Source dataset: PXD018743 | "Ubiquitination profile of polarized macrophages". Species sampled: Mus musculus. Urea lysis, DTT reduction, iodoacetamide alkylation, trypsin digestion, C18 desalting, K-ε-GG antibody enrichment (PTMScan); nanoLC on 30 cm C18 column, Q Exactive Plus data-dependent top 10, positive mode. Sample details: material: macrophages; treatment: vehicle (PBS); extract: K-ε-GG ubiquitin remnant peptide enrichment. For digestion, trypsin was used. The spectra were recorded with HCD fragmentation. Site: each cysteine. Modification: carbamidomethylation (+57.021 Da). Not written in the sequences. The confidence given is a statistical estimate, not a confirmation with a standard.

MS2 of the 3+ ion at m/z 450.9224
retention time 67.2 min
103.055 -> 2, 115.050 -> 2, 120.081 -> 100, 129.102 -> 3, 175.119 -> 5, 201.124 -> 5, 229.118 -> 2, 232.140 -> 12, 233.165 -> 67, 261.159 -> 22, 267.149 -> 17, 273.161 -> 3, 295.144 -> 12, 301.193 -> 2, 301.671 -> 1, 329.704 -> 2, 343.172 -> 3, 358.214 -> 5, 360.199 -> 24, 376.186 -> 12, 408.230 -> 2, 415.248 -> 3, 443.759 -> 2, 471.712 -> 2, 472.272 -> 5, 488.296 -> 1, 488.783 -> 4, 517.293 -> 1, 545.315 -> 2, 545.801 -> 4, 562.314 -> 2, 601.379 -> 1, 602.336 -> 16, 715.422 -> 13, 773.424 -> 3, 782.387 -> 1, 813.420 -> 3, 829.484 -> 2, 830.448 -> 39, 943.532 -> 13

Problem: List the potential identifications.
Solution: LFFLDLK[+114.0429]QGR
Assignment confidence: firm, 99%

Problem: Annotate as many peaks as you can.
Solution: immonium F = 120.081, y1 = 175.119, internal LD-CO = 201.124, internal LD = 229.118, y2 = 232.140, a2 = 233.165, b2 = 261.159, internal FF-CO = 267.149, internal FF = 295.144, y4 2+ = 301.671, y3-NH3 = 343.172, y5 2+ = 358.214, y3 = 360.199, internal FLD = 376.186, b3 = 408.230, y7 2+ = 472.272, y8 2+ = 545.801, y4 = 602.336, y5 = 715.422, y6-NH3 = 813.420, y6 = 830.448, y7 = 943.532

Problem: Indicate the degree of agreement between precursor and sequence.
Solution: The expected m/z is 450.9225, making the error -0.1 ppm.

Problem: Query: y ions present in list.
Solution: y1, y2, y3, y4, y5, y6, y7 and y8.